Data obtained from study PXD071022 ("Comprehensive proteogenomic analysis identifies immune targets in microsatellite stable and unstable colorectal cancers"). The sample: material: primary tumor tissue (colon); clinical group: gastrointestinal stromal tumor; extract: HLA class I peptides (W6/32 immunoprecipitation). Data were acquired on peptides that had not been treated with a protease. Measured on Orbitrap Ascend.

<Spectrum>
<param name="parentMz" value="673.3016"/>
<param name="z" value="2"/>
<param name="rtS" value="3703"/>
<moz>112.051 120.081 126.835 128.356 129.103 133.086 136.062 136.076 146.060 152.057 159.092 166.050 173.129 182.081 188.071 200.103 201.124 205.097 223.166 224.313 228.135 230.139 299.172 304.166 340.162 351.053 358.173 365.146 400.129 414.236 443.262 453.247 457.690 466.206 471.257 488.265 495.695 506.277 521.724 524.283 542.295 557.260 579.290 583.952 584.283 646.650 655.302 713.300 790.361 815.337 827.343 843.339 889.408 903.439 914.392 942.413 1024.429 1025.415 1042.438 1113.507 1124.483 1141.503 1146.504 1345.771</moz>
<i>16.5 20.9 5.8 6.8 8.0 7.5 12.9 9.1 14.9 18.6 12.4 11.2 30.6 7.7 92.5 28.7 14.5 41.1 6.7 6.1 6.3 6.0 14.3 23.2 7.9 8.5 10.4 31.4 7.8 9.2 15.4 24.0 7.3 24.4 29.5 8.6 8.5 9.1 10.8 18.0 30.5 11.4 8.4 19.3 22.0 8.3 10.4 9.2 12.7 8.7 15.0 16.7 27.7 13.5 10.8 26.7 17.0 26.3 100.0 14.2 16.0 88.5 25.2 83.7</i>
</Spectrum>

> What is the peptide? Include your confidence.
AQFDNHNSQVW
Probability correct: 0.99
Could also be: none

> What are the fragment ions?
imm. F (120.081); imm. W (159.092); b(2) (200.103); y(1) (205.097); y(2) (304.166); b(8)²⁺ (457.690); b(9)²⁺ (521.724); b(6) (713.300); b(7) (827.343); b(9)-H2O (1024.429); b(9)-NH3 (1025.415); b(9) (1042.438); a(10) (1113.507); b(10)-NH3 (1124.483); b(10) (1141.503); y(9) (1146.504)

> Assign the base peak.
For m/z 1042.438, the assignment is b(9): the first 9 residues (AQFDNHNSQ), charge 1+.

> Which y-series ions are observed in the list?
y1, y2 and y9.

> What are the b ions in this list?
b2, b6, b7, b8, b9 and b10.